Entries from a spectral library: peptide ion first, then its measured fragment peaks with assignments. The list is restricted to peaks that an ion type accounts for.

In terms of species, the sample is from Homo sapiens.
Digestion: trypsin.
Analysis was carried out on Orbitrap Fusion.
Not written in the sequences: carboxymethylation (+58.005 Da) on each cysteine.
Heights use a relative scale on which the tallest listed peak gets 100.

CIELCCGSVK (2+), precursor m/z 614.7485
129.102	24	y1-H2O
130.086	9	y1-NH3
134.028	10	a1
147.113	12	y1
247.111	100	a2
275.107	20	b2
390.235	8	y4
551.254	8	y5
712.266	28	y6
825.357	28	y7
936.390	15	y8-H2O
954.398	50	y8
How sure: 99%

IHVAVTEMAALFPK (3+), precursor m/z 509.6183
110.071	12	Imm-H
115.087	4	AA-CO internal
120.081	28	Imm-F
129.102	19	y1-H2O
130.086	8	y1-NH3
143.082	8	AA internal
147.113	20	y1
157.134	9	AL-CO internal
185.128	5	AL internal
213.089	5	TE-H2O internal
226.156	17	y2-H2O
231.099	7	TE internal
244.167	100	y2
251.151	27	b2
256.167	14	AAL internal
274.124	7	MAA internal
308.176	5	HVA internal
350.221	28	b3
366.710	5	b7-H2O 2+
375.716	4	b7 2+
391.238	30	y3
407.245	6	HVAV internal
421.260	28	b4
504.320	23	y4
520.330	34	b5
575.362	42	y5
603.368	28	b6-H2O
621.381	13	b6
633.339	7	b12-H2O 2+
646.400	63	y6
732.413	30	b7-H2O
750.424	49	b7
777.441	26	y7
881.468	12	b8
906.480	6	y8
1023.538	5	b10
How sure: 99%

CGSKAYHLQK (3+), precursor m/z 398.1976
110.071	61	Imm-H
129.102	100	y1-H2O
130.086	26	y1-NH3
134.027	59	a1
136.076	32	Imm-Y
147.113	26	y1
191.049	15	a2
216.135	8	SK internal
219.044	9	b2
223.156	8	HL-CO internal
242.151	13	LQ internal
251.151	21	HL internal
257.162	14	y2-H2O
258.146	23	y2-NH3
263.162	12	y4 2+
275.172	11	y2
301.131	8	YH internal
372.169	26	AYH internal
379.211	7	HLQ internal
380.214	8	y6 2+
388.258	23	y3
392.199	7	parent-H2O 3+
394.165	6	b7-H2O 2+
403.172	6	b7 2+
414.218	8	YHL internal
485.256	12	AYHL internal
487.201	12	b5-H2O
488.189	9	b5-NH3
505.214	6	b5
525.319	19	y4
650.270	7	b6-H2O
651.258	6	b6-NH3
688.384	12	y5
759.423	23	y6
787.327	9	b7-H2O
805.339	8	b7
How sure: 99%

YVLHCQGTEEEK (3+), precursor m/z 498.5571
110.071	20	Imm-H
129.102	55	y1-H2O
130.086	16	y1-NH3
136.076	100	Imm-Y
147.113	24	y1
235.145	43	a2
258.146	13	y2-H2O
276.157	10	y2
559.728	28	y9 2+
616.275	16	y10 2+
665.804	9	y11 2+
692.312	14	y6
981.389	31	y8
How sure: 99%